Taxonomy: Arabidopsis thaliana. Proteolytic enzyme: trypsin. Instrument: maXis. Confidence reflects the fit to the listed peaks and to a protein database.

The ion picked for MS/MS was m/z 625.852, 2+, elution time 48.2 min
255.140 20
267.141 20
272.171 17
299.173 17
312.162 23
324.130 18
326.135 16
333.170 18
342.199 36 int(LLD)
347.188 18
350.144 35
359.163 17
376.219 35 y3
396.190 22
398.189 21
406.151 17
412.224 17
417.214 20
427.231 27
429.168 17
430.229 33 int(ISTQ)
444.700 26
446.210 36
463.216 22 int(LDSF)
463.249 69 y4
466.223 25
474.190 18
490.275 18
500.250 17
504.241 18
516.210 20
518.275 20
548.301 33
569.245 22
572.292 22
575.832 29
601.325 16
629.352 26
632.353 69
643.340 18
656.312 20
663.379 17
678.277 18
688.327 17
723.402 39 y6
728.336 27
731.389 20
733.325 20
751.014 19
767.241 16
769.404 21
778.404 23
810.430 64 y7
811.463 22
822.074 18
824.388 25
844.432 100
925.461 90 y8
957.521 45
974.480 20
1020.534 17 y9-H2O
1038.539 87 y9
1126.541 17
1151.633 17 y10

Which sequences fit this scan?
VLLDSFISTQK
Probability correct: 0.99

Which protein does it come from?
DNA replication licensing factor MCM2 (MCM2, Q9LPD9), residues 822 to 832; it is shared, with other genes numbering 2.

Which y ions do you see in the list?
y3, y4, y6, y7, y8, y9 and y10.

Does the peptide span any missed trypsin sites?
Zero.

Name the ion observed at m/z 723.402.
For m/z 723.402, the assignment is y6: the last 6 residues (FISTQK), charge 1+.